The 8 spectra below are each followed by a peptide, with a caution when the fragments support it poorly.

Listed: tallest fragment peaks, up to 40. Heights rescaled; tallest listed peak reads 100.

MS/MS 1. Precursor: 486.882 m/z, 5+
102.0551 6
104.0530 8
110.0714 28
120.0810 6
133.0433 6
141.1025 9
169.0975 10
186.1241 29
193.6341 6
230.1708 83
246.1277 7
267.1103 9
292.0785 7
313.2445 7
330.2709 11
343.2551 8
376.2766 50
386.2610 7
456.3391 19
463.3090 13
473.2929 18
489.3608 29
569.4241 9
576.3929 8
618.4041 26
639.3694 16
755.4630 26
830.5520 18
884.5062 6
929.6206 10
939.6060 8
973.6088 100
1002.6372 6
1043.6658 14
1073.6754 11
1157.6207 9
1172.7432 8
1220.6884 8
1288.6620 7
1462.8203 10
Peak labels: y1 at 376.2766; y2 at 489.3608; y3 at 618.4041; y4 at 755.4630; y5 at 884.5062; y7 at 1157.6207; y8 at 1288.6620; b5 at 1043.6658; a2 at 186.1241; internal K(tmt)DK(tmt) at 830.5520; internal VK(tmt)DK(tmt) at 929.6206; imm(E) at 102.0551; imm(M) at 104.0530; imm(H) at 110.0714; imm(C(cam)) at 133.0433; intact tag at 230.1708
Candidate: NVK(tmt)DK(tmt)VMC(cam)IEHEIK(tmt) (prob. 99%)

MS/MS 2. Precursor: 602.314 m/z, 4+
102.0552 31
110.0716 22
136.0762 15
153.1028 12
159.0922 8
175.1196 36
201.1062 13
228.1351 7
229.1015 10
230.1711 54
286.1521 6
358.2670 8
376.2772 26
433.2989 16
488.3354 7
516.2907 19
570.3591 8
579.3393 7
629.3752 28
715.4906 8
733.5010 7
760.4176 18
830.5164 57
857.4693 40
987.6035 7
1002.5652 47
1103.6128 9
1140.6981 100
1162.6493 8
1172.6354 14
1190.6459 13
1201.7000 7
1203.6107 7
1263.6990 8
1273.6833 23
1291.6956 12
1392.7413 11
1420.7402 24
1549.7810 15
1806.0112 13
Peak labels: y1 at 175.1196; y4 at 516.2907; y5 at 629.3752; y6 at 760.4176; y7 at 857.4693; b2 at 715.4906; b3 at 830.5164; b5 at 1002.5652; b6 at 1103.6128; b7 at 1190.6459; b8 at 1291.6956; b9 at 1420.7402; b10 at 1549.7810; y2-NH3 at 286.1521; b7-H2O at 1172.6354; b8-H2O at 1273.6833; a7 at 1162.6493; a8 at 1263.6990; a9 at 1392.7413; internal PM-CO at 201.1062; internal LN at 228.1351; internal PM at 229.1015; imm(E) at 102.0552; intact tag at 230.1711
Candidate: (tmt)-QK(tmt)N(deam)GDTSTEEPMLNVQR (prob. 98%)

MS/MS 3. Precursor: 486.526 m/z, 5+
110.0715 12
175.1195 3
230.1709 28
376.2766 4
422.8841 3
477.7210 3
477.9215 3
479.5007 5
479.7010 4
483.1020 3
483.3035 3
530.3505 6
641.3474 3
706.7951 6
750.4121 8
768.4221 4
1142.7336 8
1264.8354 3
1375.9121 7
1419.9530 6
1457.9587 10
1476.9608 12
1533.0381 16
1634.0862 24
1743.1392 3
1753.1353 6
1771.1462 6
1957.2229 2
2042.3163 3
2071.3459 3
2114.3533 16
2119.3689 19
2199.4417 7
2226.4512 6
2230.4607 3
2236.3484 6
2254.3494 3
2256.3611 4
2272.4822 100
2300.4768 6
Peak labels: y1 at 175.1195; b19 at 1743.1392; y21-NH3 at 2071.3459
Candidate: AGVIAVIVVVVIAVVAGIVVLVISR (prob. 40%)

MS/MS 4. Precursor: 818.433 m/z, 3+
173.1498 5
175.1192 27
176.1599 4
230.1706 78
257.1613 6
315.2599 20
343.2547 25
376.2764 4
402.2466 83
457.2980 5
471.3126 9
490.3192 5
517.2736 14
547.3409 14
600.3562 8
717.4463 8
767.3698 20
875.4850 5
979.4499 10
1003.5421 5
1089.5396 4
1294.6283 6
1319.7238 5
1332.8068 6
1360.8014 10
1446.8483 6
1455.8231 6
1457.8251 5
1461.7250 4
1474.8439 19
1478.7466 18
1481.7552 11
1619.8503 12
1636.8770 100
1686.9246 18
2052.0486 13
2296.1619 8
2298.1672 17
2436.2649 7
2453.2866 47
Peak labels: y1 at 175.1192; y4 at 402.2466; y5 at 517.2736; y7 at 767.3698; y9 at 979.4499; b1 at 343.2547; b2 at 471.3126; b3 at 600.3562; b5 at 875.4850; b6 at 1003.5421; b7 at 1360.8014; b8 at 1474.8439; b10 at 1686.9246; b13 at 2052.0486; y2-NH3 at 257.1613; b8-NH3 at 1457.8251; a1 at 315.2599; a7 at 1332.8068; a8 at 1446.8483; precursor at 2453.2866; intact tag at 230.1706
Candidate: (tmt)-IQEQFQK(tmt)NPDSYN(deam)GAVR (prob. 99%)

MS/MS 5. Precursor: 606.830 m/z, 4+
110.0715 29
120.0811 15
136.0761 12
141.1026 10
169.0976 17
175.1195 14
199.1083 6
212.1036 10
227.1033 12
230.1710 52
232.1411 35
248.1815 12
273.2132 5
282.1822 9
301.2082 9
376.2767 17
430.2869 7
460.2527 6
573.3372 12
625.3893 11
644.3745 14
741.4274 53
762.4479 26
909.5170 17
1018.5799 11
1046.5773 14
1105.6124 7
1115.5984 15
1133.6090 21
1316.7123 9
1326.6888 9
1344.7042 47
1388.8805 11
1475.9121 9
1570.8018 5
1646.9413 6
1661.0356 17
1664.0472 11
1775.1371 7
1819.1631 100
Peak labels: y1 at 175.1195; y2 at 232.1411; y4 at 460.2527; y5 at 573.3372; y6 at 644.3745; y7 at 741.4274; b1 at 301.2082; b4 at 625.3893; b5 at 762.4479; b6 at 909.5170; b7 at 1046.5773; b8 at 1133.6090; b10 at 1344.7042; b12 at 1570.8018; b8-H2O at 1115.5984; b10-H2O at 1326.6888; a1 at 273.2132; a7 at 1018.5799; a8 at 1105.6124; a10 at 1316.7123; internal PA-CO at 141.1026; internal PA at 169.0976; internal PE-CO at 199.1083; internal PN at 212.1036; internal PE at 227.1033; internal IPA at 282.1822; imm(H) at 110.0715; imm(F) at 120.0811; intact tag at 230.1710
Candidate: (tmt)-APNLHFHSPNPEIPALLDGR (prob. 99%)

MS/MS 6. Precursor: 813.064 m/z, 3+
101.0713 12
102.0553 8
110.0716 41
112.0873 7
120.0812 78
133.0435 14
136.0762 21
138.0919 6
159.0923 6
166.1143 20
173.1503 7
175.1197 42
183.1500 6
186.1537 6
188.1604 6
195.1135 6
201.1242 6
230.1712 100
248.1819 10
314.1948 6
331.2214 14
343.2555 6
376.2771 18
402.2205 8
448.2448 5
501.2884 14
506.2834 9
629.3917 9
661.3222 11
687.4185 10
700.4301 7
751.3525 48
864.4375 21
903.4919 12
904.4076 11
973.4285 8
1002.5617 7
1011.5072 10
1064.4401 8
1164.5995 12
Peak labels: y1 at 175.1197; y2 at 331.2214; y2²⁺ at 166.1143; y7 at 903.4919; y9 at 1164.5995; b2 at 448.2448; b5 at 751.3525; b6 at 864.4375; b7 at 1011.5072; y2-NH3 at 314.1948; imm(R-NH3) at 112.0873; imm(F) at 120.0812; imm(C(cam)) at 133.0435; intact tag at 230.1712
Candidate: (tmt)-SMTSDIFFDNFIIC(cam)ADRR (prob. 90%)

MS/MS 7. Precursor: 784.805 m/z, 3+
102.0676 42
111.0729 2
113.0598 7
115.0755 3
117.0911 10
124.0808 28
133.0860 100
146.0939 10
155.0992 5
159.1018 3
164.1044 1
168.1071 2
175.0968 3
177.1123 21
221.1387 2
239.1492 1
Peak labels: no ion series assigned
Candidate: VNLRPVVQLIDIMK(tmt)DLTR (prob. 55%)

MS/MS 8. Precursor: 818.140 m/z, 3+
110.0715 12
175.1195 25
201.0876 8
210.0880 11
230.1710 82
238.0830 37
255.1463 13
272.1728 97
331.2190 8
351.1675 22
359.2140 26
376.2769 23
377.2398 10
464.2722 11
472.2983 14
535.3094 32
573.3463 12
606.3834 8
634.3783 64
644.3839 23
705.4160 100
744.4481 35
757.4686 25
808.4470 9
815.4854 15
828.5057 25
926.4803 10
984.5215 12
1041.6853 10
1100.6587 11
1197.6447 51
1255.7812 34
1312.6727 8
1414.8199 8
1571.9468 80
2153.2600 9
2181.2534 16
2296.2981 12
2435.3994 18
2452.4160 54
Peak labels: y1 at 175.1195; y2 at 272.1728; y8 at 984.5215; y10 at 1197.6447; y11 at 1312.6727; b6 at 1041.6853; b8 at 1255.7812; b16 at 2181.2534; y2-NH3 at 255.1463; a16 at 2153.2600; precursor at 2452.4160; intact tag at 230.1710
Candidate: (tmt)-GNGLIK(tmt)VN(deam)GRPLEMIEPR (prob. 85%)

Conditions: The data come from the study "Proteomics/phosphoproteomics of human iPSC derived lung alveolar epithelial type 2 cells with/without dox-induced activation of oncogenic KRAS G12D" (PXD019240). Taxon: Homo sapiens. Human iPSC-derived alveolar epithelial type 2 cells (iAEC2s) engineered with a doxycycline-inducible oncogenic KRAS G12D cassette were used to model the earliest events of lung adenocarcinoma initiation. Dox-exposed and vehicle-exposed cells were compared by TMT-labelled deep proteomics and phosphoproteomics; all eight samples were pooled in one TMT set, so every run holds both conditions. The protein sample was treated with trypsin for digestion. For these measurements the instrument was Q Exactive HF-X. These are deconvoluted peaks, so an ion of higher charge, the precursor included, can appear at its 1+ m/z.